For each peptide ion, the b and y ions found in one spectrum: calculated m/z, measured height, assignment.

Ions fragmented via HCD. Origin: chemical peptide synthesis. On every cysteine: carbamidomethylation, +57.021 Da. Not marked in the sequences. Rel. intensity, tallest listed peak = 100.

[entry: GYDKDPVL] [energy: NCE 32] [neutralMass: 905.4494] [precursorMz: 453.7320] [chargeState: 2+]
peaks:
(775.362 | 21) [b7]
(686.372 | 18) [y6]
(676.294 | 45) [b6]
(579.241 | 100) [b5]
(571.345 | 5) [y5]
(464.214 | 14) [b4]
(443.250 | 6) [y4]
(338.650 | 10) [b6²⁺]
(336.119 | 7) [b3]
(328.223 | 20) [y3]
(290.124 | 6) [b5²⁺]
(231.170 | 5) [y2]
(221.092 | 11) [b2]
(132.102 | 79) [y1]

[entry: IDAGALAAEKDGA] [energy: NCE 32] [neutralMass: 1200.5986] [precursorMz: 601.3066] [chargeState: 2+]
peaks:
(1088.522 | 21) [y12]
(1055.537 | 1) [b11]
(973.495 | 26) [y11]
(902.458 | 24) [y10]
(845.436 | 12) [y9]
(774.399 | 51) [y8]
(661.315 | 91) [y7]
(612.335 | 3) [b7]
(590.278 | 66) [y6]
(541.298 | 6) [b6]
(519.241 | 38) [y5]
(428.214 | 52) [b5]
(390.198 | 64) [y4]
(387.703 | 2) [y8²⁺]
(357.177 | 16) [b4]
(300.155 | 22) [b3]
(262.103 | 3) [y3]
(229.118 | 100) [b2]
(147.076 | 5) [y2]

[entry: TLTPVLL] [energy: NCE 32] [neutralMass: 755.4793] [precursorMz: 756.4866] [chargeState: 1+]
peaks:
(625.392 | 4) [b6]
(542.355 | 18) [y5]
(512.308 | 14) [b5]
(441.307 | 100) [y4]
(413.239 | 3) [b4]
(344.254 | 7) [y3]
(316.187 | 22) [b3]
(245.186 | 48) [y2]
(215.139 | 36) [b2]

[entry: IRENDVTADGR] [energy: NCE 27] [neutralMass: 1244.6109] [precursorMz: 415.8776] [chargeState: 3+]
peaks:
(828.421 | 1) [b7]
(727.373 | 13) [b6]
(628.305 | 100) [b5]
(618.321 | 2) [y6]
(519.252 | 86) [y5]
(513.278 | 6) [b4]
(418.204 | 29) [y4]
(414.714 | 7) [b7²⁺]
(347.167 | 19) [y3]
(314.656 | 15) [b5²⁺]
(270.192 | 2) [b2]
(260.130 | 5) [y5²⁺]
(257.143 | 1) [b4²⁺]
(232.140 | 34) [y2]
(175.119 | 2) [y1]

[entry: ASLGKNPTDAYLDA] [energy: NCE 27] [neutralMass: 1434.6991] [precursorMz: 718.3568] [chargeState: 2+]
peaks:
(1277.637 | 2) [y12]
(1231.632 | 13) [b12]
(1164.553 | 11) [y11]
(1118.548 | 86) [b11]
(1107.532 | 2) [y10]
(979.437 | 3) [y9]
(955.484 | 100) [b10]
(884.447 | 18) [b9]
(865.394 | 10) [y8]
(769.420 | 7) [b8]
(682.838 | 2) [y13²⁺]
(673.833 | 11) [b13²⁺]
(667.293 | 2) [y6]
(639.322 | 3) [y12²⁺]
(616.320 | 11) [b12²⁺]
(571.320 | 24) [b6]
(559.777 | 37) [b11²⁺]
(552.266 | 2) [y5]
(481.229 | 9) [y4]
(478.246 | 60) [b10²⁺]
(457.277 | 11) [b5]
(442.727 | 26) [b9²⁺]
(329.182 | 4) [b4]
(318.166 | 31) [y3]
(272.160 | 3) [b3]
(205.082 | 44) [y2]
(159.076 | 11) [b2]

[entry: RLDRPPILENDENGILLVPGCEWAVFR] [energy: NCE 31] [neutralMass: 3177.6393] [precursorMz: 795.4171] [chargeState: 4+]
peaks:
(1446.756 | 1) [y12]
(1333.672 | 3) [y11]
(1220.588 | 7) [y10]
(1121.520 | 100) [y9]
(1029.571 | 16) [b18²⁺]
(1024.467 | 6) [y8]
(980.037 | 31) [b17²⁺]
(967.445 | 3) [y7]
(923.495 | 56) [b16²⁺]
(866.952 | 66) [b15²⁺]
(810.410 | 78) [b14²⁺]
(807.415 | 2) [y6]
(781.900 | 3) [b13²⁺]
(724.878 | 7) [b12²⁺]
(678.372 | 5) [y5]
(660.357 | 10) [b11²⁺]
(615.999 | 1) [b16³⁺]
(610.798 | 3) [y10²⁺]
(578.304 | 4) [b15³⁺]
(561.263 | 36) [y9²⁺]
(545.822 | 1) [b9²⁺]
(540.609 | 17) [b14³⁺]
(521.602 | 2) [b13³⁺]
(492.293 | 3) [y4]
(421.256 | 2) [y3]
(385.219 | 3) [b3]
(322.187 | 4) [y2]
(175.119 | 2) [y1]

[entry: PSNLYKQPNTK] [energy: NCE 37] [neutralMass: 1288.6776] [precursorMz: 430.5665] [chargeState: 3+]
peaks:
(991.557 | 2) [y8]
(878.473 | 7) [y7]
(831.436 | 1) [b7]
(715.410 | 10) [y6]
(703.377 | 1) [b6]
(596.820 | 2) [y10²⁺]
(587.315 | 5) [y5]
(575.282 | 4) [b5]
(572.293 | 1) [b10²⁺]
(496.282 | 2) [y8²⁺]
(459.256 | 100) [y4]
(439.740 | 2) [y7²⁺]
(412.219 | 27) [b4]
(362.203 | 25) [y3]
(358.208 | 2) [y6²⁺]
(299.135 | 72) [b3]
(248.160 | 35) [y2]
(230.132 | 2) [y4²⁺]
(185.092 | 14) [b2]
(147.113 | 17) [y1]

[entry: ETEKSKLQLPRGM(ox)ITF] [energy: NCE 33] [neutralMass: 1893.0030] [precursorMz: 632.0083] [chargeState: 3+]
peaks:
(1078.571 | 2) [y9]
(1057.589 | 2) [b9]
(950.513 | 4) [y8]
(944.505 | 2) [b8]
(864.969 | 6) [b15²⁺]
(837.429 | 19) [y7]
(832.464 | 3) [y14²⁺]
(816.446 | 3) [b7]
(814.445 | 16) [b14²⁺]
(767.942 | 2) [y13²⁺]
(757.903 | 35) [b13²⁺]
(740.376 | 5) [y6]
(703.895 | 4) [y12²⁺]
(684.386 | 3) [b12²⁺]
(655.875 | 1) [b11²⁺]
(575.267 | 5) [b5]
(529.298 | 2) [b9²⁺]
(488.235 | 3) [b4]
(408.727 | 2) [b7²⁺]
(360.140 | 3) [b3]
(267.134 | 58) [y2]
(231.098 | 8) [b2]
(166.086 | 100) [y1]